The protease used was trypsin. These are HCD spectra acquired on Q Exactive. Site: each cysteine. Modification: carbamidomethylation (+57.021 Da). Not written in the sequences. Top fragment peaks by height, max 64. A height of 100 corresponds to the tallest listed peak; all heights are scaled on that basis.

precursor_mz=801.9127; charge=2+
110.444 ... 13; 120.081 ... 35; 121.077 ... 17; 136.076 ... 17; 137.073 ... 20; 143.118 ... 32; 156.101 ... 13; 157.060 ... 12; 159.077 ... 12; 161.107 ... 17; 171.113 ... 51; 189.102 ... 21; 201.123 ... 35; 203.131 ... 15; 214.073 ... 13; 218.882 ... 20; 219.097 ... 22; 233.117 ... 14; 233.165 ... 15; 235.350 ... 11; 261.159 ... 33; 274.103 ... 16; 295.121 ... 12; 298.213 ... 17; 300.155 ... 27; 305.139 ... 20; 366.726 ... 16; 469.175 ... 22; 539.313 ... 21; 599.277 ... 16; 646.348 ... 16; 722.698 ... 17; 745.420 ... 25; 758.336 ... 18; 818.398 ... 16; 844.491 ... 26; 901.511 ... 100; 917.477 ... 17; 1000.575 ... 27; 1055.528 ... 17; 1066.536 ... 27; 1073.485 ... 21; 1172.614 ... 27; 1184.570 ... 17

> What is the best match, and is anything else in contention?
GLEMGDVGVVDVSAVR (prob. 0.99)

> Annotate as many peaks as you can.
a2+ 143.118
b2+ 171.113
b3+ 300.155
y6+ 646.348
y7+ 745.420
y8+ 844.491
y9+ 901.511
y10+ 1000.575
y12+ 1172.614

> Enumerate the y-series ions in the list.
y6, y7, y8, y9, y10 and y12.

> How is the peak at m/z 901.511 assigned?
The m/z 901.511 peak is y9+, meaning the last 9 residues (GVVDVSAVR), charge 1+.